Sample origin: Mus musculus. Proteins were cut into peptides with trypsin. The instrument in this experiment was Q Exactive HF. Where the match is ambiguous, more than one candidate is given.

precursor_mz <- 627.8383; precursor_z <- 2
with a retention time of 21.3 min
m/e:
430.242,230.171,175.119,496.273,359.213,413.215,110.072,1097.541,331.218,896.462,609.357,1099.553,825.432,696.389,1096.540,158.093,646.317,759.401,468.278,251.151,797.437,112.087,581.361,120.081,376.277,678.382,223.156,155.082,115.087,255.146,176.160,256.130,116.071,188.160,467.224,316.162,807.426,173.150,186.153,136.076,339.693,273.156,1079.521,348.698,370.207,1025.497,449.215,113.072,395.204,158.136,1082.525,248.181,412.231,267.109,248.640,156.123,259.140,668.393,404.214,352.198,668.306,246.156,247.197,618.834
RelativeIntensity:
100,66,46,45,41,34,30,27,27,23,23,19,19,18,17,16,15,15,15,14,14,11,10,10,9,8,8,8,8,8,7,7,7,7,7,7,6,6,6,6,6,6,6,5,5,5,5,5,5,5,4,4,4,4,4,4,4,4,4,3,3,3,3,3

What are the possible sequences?
  [TMT6plex]-EHLSEPGTR | 0.99

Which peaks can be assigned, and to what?
175.119 [y1], 430.242 [y4], 646.317 [y6], 759.401 [y7], 896.462 [y8], 359.213 [b1], 496.273 [b2], 609.357 [b3], 696.389 [b4], 348.698 [b4++], 825.432 [b5], 413.215 [b5++], 158.093 [y1-NH3], 259.140 [y2-NH3], 316.162 [y3-NH3], 412.231 [y4-H2O], 678.382 [b4-H2O], 339.693 [b4-H2O++], 807.426 [b5-H2O], 404.214 [b5-H2O++], 331.218 [a1], 468.278 [a2], 581.361 [a3], 668.393 [a4], 797.437 [a5], 618.834 [precursor-H2O++], 155.082 [int PG], 223.156 [int HL-CO], 251.151 [int HL], 256.130 [int PGT], 467.224 [int HLSE], 110.072 [immonium H], 112.087 [immonium R-NH3], 230.171 [tag ion]

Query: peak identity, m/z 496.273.
The peak at m/z 496.273 belongs to b2, i.e. the first 2 residues (EH), charge 1+.

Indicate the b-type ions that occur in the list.
b1, b2, b3, b4 and b5.

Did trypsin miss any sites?
It has none.